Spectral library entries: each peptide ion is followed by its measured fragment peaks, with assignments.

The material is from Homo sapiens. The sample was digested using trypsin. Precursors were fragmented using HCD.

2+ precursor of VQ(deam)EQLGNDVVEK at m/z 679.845
101.071	6	Q immonium
102.056	8	E immonium
110.072	18	?
115.087	2	?
116.071	2	?
120.081	12	?
129.066	5	?
129.102	16	y1-H2O+
130.087	9	y1-NH3+
136.076	11	?
143.118	2	?
147.077	2	?
147.113	15	y1+
155.082	2	?
157.133	2	?
159.077	2	?
159.113	2	?
173.093	2	?
173.128	5	?
175.109	2	?
175.119	12	?
183.114	2	?
185.129	2	?
187.071	3	?
187.108	3	?
191.118	2	?
194.897	9	?
194.907	3	?
197.129	2	?
199.181	6	?
201.124	30	a2+
204.134	4	?
213.087	2	?
214.155	2	?
215.139	2	?
219.113	2	?
223.108	2	?
223.155	3	?
227.103	2	?
227.175	2	?
228.134	4	?
229.119	30	b2+
231.098	2	?
233.165	5	?
239.114	2	?
240.098	9	?
240.135	2	?
241.082	5	?
242.150	2	?
251.150	2	?
255.145	6	?
258.109	10	?
258.145	7	y2-H2O+
259.092	5	?
272.173	2	?
276.156	8	y2+
308.657	1	?
353.183	2	?
358.161	6	b3+
369.141	7	int. Q(deam)EQ-H2O
375.188	2	?
375.224	9	y3+
386.168	2	int. GNDV
387.151	6	int. Q(deam)EQ
389.240	2	?
440.215	1	?
474.296	4	y4+
486.220	7	b4+
492.263	1	y9-H2O++
493.281	1	?
542.272	5	?
549.281	3	?
557.273	2	y10-NH3++
569.340	4	?
584.720	1	?
588.307	3	?
589.317	5	y5+
593.728	5	?
597.318	2	?
610.279	2	?
614.328	15	?
615.329	100	?
622.315	5	?
630.839	6	?
631.324	2	?
644.347	1	?
648.320	2	?
661.311	6	?
671.341	5	?
703.363	5	y6+
760.384	43	y7+
873.468	24	y8+
984.502	6	y9-NH3+
1001.528	7	y9+
1112.563	2	y10-H2O+
1113.547	1	y10-NH3+
1129.525	2	?
1130.572	14	y10+
1164.573	1	?
1259.613	2	y11+
Match confidence: firm, 99%